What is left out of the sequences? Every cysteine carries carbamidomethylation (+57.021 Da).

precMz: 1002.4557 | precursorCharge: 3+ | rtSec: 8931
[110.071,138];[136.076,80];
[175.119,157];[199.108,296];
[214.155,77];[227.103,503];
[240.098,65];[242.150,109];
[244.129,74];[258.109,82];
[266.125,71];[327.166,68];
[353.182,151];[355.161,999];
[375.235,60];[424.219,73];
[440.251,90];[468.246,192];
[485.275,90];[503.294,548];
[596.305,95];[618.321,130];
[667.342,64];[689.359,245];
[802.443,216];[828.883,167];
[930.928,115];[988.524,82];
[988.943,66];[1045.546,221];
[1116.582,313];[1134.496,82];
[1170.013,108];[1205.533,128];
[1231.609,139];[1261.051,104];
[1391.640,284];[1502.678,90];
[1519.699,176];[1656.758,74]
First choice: PEQLQAAYEDGFHQCDAGWLADQTVR, probability 99%
PTMs: only the fixed ones; Formula: C130H189N37O44S; Calculated monoisotopic mass: 3004.3410 Da; Error: +1.4 ppm; Backbone bonds with an ion: 20 of 25; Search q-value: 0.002; Protein: Aggrecan core protein (ACAN, P16112); Cleavage: one end was not made by the enzyme; Stretches of unproven order: P1-E2, Y8-D10, G11-F12, T24-V25
Fragment annotation:
110.071 immonium H
136.076 immonium Y
175.119 y1
199.108 a2
214.155 internal QL-CO
227.103 b2
240.098 internal EQ-H2O
242.150 internal QL
258.109 internal EQ
266.125 internal HQ
327.166 a3
355.161 b3
375.235 y3
440.251 a4
468.246 b4
503.294 y4
596.305 b5
618.321 y5
667.342 b6
689.359 y6
802.443 y7
828.883 y14 2+
930.928 y16 2+
988.524 y8
1045.546 y9
1116.582 y10
1134.496 y19 2+
1170.013 y20 2+
1205.533 y21 2+
1231.609 y11
1261.051 y22-NH3 2+
1391.640 y12
1502.678 y13-NH3
1519.699 y13
1656.758 y14

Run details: Organism: Homo sapiens. Sample details: material: intervertebral disc; extract: 4M guanidine hydrochloride extract, tryptic peptides; fraction: high pH reversed-phase fraction 2. Digestion of the proteins employed trypsin. Fragmentation: HCD; instrument: Orbitrap Fusion Lumos.